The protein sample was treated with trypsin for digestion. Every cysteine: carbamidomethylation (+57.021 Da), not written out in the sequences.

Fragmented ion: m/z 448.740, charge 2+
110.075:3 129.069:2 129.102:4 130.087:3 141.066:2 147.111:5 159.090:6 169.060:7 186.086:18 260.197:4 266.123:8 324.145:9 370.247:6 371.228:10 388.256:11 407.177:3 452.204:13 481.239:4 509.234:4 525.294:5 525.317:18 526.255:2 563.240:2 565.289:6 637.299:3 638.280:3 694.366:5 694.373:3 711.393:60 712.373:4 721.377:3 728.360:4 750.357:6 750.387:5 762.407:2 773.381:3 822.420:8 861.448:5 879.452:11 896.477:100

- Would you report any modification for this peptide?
  No.

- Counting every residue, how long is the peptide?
  Residues: 7.

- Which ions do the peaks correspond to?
  y1-H2O 129.102
y1-NH3 130.087
y1 147.111
imm W 159.090
b2-NH3 169.060
b2 186.086
y2 260.197
int HQ 266.123
int WH 324.145
y3-H2O 370.247
y3-NH3 371.228
y3 388.256
int QWH 452.204
b4 509.234
y4 525.317
int WHQL 565.289
y5-NH3 694.366
y5 711.393
b6 750.357
y6-NH3 822.420
parent 896.477

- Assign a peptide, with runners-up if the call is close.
  GQWHQLK (very high)

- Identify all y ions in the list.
  y1, y2, y3, y4 and y5.